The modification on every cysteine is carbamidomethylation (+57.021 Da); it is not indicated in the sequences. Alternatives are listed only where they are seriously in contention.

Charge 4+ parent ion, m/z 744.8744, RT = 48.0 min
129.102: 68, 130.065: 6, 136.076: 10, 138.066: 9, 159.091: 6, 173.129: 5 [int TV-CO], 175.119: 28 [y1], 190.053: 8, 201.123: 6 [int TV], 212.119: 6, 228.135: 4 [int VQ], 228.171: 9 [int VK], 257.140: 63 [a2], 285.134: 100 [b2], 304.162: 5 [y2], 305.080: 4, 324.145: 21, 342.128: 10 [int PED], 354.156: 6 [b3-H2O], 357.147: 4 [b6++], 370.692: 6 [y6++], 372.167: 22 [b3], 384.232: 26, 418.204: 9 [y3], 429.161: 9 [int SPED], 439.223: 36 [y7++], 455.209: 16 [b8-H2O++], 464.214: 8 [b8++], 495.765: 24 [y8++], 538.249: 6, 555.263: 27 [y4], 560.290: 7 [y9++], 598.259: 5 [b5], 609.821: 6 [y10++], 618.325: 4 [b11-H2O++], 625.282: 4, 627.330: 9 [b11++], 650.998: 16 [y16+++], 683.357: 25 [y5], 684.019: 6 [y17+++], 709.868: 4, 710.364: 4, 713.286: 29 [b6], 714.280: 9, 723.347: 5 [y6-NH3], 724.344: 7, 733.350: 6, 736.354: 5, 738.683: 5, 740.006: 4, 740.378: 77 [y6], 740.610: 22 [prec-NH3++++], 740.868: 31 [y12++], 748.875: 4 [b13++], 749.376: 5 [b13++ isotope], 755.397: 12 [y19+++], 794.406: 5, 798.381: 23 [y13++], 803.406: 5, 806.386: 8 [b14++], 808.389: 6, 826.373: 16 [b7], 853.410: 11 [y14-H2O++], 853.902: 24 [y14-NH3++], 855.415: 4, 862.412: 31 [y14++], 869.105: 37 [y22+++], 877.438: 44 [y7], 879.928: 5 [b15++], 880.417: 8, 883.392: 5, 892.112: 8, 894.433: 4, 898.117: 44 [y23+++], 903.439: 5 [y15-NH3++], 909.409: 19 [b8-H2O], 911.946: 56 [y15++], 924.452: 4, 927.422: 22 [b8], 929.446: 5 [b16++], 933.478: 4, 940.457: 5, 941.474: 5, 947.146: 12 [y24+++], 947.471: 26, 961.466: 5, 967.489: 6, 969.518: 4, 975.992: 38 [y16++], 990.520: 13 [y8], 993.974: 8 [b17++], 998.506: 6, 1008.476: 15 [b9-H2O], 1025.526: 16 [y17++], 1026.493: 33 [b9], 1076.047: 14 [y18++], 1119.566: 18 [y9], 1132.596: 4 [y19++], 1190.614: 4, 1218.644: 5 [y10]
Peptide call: HFSPEDLTVKVQDDFVEIHGKHNER
Chance of being right: 99%
Molecular formula: C131H198N38O42; Calculated mass: 2975.4526 Da; Precursor error: +5.3 ppm; Bonds covered: 23 of 24; Protein match: Alpha-crystallin A chain (CRYAA, P02489); Residues the ladder does not order: P4-E5

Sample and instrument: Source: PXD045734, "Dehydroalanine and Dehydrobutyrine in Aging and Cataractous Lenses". Sample from Homo sapiens. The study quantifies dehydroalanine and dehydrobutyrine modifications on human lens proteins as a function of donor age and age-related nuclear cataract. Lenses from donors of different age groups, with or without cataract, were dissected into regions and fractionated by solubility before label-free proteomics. Sample conditions: material: lens fiber cells; extract: urea-insoluble fraction; lens region: cortex. The peptides result from digestion with trypsin. Recorded with HCD fragmentation (instrument: Q Exactive).